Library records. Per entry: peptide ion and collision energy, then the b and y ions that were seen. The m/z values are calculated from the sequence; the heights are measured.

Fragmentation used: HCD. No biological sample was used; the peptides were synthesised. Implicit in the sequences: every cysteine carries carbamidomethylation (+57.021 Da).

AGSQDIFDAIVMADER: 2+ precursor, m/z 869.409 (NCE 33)
129.066[6%] b2
175.119[11%] y1
216.098[12%] b3
304.162[49%] y2
344.156[4%] b4
419.188[6%] y3
459.183[24%] b5
490.226[12%] y4
572.267[7%] b6
621.266[27%] y5
719.336[2%] b7
720.334[40%] y6
833.419[23%] y7
904.456[36%] y8
1018.484[2%] b10
1019.483[47%] y9
1166.551[100%] y10
1279.635[22%] y11
1394.662[23%] y12

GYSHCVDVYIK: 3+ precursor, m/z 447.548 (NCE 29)
147.113[38%] y1
221.092[13%] b2
260.197[29%] y2
261.668[1%] y4^2
410.158[3%] b7^2
423.260[35%] y3
517.260[31%] y8^2
522.329[30%] y4
560.776[100%] y9^2
605.214[4%] b5
637.356[29%] y5
642.308[4%] y10^2
704.282[2%] b6
736.424[13%] y6
819.309[11%] b7
896.455[52%] y7
918.377[5%] b8

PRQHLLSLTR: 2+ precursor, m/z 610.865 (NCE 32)
175.119[100%] y1
254.161[43%] b2
276.167[7%] y2
373.227[11%] b6^2
389.251[6%] y3
416.743[19%] b7^2
476.283[13%] y4
519.279[9%] b4
523.809[11%] b9^2
589.367[24%] y5
632.363[9%] b5
702.451[13%] y6
745.447[13%] b6
832.479[7%] b7
839.510[28%] y7
967.568[57%] y8
1046.611[15%] b9

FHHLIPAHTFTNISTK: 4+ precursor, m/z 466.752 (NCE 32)
147.113[24%] y1
211.600[3%] b3^2
248.160[20%] y2
268.142[5%] b4^2
285.135[47%] b2
318.508[2%] b8^3
324.684[9%] b5^2
335.193[48%] y3
352.191[3%] b9^3
373.211[2%] b6^2
408.729[2%] b7^2
422.194[100%] b3
448.277[12%] y4
477.259[6%] b8^2
524.775[28%] y9^2
527.291[3%] y14^3
527.783[6%] b9^2
535.278[61%] b4
560.293[7%] y10^2
562.320[9%] y5
572.978[2%] y15^3
573.298[3%] b15^3
601.317[4%] b10^2
608.820[32%] y11^2
648.362[15%] b5
651.841[3%] b11^2
663.367[19%] y6
665.362[3%] y12^2
708.862[5%] b12^2
765.404[1%] b13^2
810.436[17%] y7
816.452[5%] b7
911.483[24%] y8
1048.542[4%] y9
1119.579[2%] y10

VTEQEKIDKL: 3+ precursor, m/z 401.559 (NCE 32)
132.102[59%] y1
201.123[34%] b2
260.197[43%] y2
375.224[42%] y3
437.256[20%] y7^2
488.308[24%] y4
501.777[21%] y8^2
552.301[100%] y9^2
616.403[36%] y5
745.445[40%] y6
873.504[56%] y7
1002.547[10%] y8

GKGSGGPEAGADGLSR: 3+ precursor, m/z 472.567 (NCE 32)
175.119[11%] y1
186.124[9%] b2
243.145[2%] b3
262.151[20%] y2
271.140[10%] b7^2
274.145[2%] y5^2
309.664[3%] y6^2
330.177[3%] b4
335.661[6%] b8^2
371.180[4%] b9^2
375.235[11%] y3
387.199[6%] b5
399.691[4%] b10^2
432.257[100%] y4
444.220[51%] b6
486.741[2%] y10^2
515.252[5%] y11^2
541.273[3%] b7
547.283[99%] y5
618.321[32%] y6
670.315[51%] b8
675.342[96%] y7
741.353[11%] b9
746.379[44%] y8
798.374[23%] b10
869.411[2%] b11
875.422[7%] y9
1041.460[1%] b13

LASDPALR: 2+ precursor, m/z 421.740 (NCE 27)
175.119[4%] y1
185.128[37%] b2
228.650[9%] y4^2
272.160[3%] b3
359.240[2%] y3
387.187[3%] b4
456.293[100%] y4
571.320[7%] y5
658.352[73%] y6
729.389[35%] y7

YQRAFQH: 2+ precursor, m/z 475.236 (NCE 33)
156.077[100%] y1
284.135[2%] y2
292.129[3%] b2
333.672[3%] b5^2
393.704[2%] y6^2
431.204[2%] y3
448.230[8%] b3
502.241[4%] y4
519.267[6%] b4
658.342[7%] y5
666.336[19%] b5
786.401[5%] y6
794.394[46%] b6

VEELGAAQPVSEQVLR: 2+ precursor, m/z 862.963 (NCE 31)
175.119[4%] y1
229.118[19%] b2
288.203[3%] y2
358.161[23%] b3
387.271[2%] y3
464.267[1%] y8^2
471.245[3%] b4
515.330[5%] y4
528.266[2%] b5
599.304[6%] b6
644.373[3%] y5
670.341[6%] b7
731.405[9%] y6
798.399[3%] b8
830.473[3%] y7
927.526[100%] y8
1055.584[27%] y9
1126.621[30%] y10
1197.659[11%] y11
1254.680[30%] y12
1367.764[5%] y13
1496.807[2%] y14

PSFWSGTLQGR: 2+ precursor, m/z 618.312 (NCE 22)
185.092[37%] b2
232.140[14%] y2
332.160[36%] b3
360.199[9%] y3
473.283[6%] y4
518.240[29%] b4
526.270[18%] y9^2
569.786[6%] y10^2
574.331[9%] y5
605.272[29%] b5
631.352[70%] y6
718.384[100%] y7
763.341[3%] b7
876.425[12%] b8
904.464[77%] y8
1004.484[8%] b9
1051.532[48%] y9
1138.564[29%] y10

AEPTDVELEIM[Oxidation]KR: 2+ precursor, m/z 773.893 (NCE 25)
175.119[2%] y1
201.087[4%] b2
450.249[1%] y3
514.214[1%] b5
563.333[2%] y4
574.803[2%] y9^2
613.283[3%] b6
673.853[100%] y11^2
692.376[4%] y5
738.374[2%] y12^2
742.325[1%] b7
805.460[4%] y6
855.409[1%] b8
934.503[7%] y7
984.452[1%] b9
1033.571[4%] y8
1148.598[3%] y9
1249.646[2%] y10
1346.698[6%] y11

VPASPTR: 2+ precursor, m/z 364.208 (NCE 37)
175.119[25%] y1
197.128[5%] b2
276.167[2%] y2
314.674[11%] y6^2
373.219[21%] y3
460.251[61%] y4
531.289[100%] y5
628.341[23%] y6

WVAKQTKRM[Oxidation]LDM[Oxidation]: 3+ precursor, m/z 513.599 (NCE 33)
166.053[41%] y1
281.080[12%] y2
286.155[14%] b2
357.192[2%] b3
394.164[2%] y3
463.725[2%] y7^2
527.755[6%] y8^2
573.316[2%] b9^2
591.802[12%] y9^2
613.346[7%] b5
627.321[100%] y10^2
629.858[4%] b10^2
676.855[61%] y11^2
687.372[17%] b11^2
697.301[4%] y5
825.396[2%] y6
926.443[6%] y7
1054.502[4%] y8